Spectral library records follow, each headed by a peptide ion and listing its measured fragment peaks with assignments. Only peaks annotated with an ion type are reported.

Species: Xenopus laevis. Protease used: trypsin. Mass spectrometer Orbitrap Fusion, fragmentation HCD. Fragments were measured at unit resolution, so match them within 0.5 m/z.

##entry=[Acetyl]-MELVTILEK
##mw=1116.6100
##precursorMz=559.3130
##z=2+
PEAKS
146.1 | 100 = a1
174.0 | 56 = b1
276.1 | 17 = y2
303.1 | 47 = b2
388.2 | 9 = a3
389.3 | 50 = y3
416.2 | 32 = b3
502.4 | 11 = y4
603.3 | 68 = y5
604.4 | 23 = y5 isotope
702.4 | 59 = y6
703.4 | 28 = y6 isotope
815.5 | 24 = y7
816.5 | 15 = y7 isotope
926.5 | 7 = y8-H2O
944.6 | 15 = y8
How sure: 99%

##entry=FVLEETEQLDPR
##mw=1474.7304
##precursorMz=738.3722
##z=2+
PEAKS
175.1 | 4 = y1
219.1 | 37 = a2
247.1 | 24 = b2
272.1 | 100 = y2
342.1 | 3 = b3-H2O
360.2 | 6 = b3
387.1 | 2 = y3
489.3 | 2 = b4
500.2 | 3 = y4
628.3 | 5 = y5
629.2 | 2 = y5 isotope
757.4 | 6 = y6
758.3 | 3 = y6 isotope
858.4 | 13 = y7
859.4 | 6 = y7 isotope
969.4 | 2 = y8-H2O
987.4 | 15 = y8
988.4 | 8 = y8 isotope
1099.5 | 3 = y9-NH3
1116.4 | 14 = y9
1117.4 | 10 = y9 isotope
1229.5 | 20 = y10
1230.6 | 15 = y10 isotope
How sure: 99%